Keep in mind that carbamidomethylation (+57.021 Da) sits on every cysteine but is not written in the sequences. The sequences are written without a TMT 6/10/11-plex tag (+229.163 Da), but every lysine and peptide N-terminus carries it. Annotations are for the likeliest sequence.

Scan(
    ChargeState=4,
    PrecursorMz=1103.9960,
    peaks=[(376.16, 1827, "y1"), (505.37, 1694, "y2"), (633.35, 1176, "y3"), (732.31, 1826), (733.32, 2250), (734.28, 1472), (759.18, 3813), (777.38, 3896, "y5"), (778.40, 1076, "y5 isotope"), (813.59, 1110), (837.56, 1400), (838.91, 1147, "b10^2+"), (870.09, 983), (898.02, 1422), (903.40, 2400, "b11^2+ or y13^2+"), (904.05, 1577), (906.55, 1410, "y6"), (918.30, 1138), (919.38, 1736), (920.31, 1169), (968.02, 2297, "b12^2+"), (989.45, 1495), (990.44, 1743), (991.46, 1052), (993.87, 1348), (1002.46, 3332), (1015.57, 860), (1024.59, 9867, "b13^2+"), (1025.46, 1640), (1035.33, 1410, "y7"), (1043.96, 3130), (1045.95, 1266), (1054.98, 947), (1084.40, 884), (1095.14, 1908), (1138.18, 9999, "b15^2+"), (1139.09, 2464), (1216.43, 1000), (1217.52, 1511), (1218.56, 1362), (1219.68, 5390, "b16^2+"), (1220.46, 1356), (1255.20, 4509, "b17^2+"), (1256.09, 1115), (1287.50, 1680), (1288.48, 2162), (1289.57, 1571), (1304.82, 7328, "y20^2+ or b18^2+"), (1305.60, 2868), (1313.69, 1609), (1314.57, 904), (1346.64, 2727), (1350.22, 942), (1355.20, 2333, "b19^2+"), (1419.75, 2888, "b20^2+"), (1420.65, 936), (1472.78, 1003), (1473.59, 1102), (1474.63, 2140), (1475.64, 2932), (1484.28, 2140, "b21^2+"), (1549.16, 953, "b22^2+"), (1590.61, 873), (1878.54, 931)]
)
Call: GEKEEEEEEEEEINIYAVTEEES(ph)DEEGSQEK (confidence 98%)
Modifications: phosphorylation on S23
Error: -0.5 ppm
Protein: Pre-mRNA-splicing factor ISY1 homolog (ISY1, Q9ULR0)
Location: 200-230
Protein's organism: Homo sapiens
Observed mass: 4411.955 Da

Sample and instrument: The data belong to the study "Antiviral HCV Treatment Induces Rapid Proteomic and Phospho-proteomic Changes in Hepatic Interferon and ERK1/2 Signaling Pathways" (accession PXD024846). Sample from Homo sapiens. The sample: material: liver biopsy; clinical group: chronic hepatitis C virus infection; treatment: before and after direct-acting antiviral therapy mixed in TMT plex. Tandem mass spectra were obtained on Orbitrap Fusion. Expect fragment mass errors of up to 0.5 m/z.